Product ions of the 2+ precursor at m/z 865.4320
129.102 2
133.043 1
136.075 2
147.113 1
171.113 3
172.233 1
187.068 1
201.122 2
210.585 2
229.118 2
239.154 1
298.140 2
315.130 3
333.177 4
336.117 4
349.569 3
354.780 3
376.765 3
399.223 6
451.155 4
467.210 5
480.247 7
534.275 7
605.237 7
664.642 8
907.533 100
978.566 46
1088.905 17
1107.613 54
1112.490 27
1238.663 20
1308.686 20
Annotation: y9 (907.533) | y10 (978.566) | y11 (1107.613) | y12 (1238.663) | b2 (187.068) | b6-18 (605.237) | internal-EAP (298.140)
Proposed peptide: EGASFMEAPVSPVGPVR (fairly high)
Modified residues: none; Molecular formula: C76H120N20O24S; Error: -0.6 ppm; Cleavages seen: 5 of 16; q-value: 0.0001; Measured neutral mass: 1728.849 Da

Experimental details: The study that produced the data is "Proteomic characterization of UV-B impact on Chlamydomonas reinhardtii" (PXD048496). Source organism: Chlamydomonas reinhardtii. Conditions of this sample: material: cells, membrane-enriched pellet; treatment: control (UV-B blocked); time: 16 h; medium: High Salt Medium. Peptides were produced with trypsin as the protease. Instrument used: Q Exactive HF.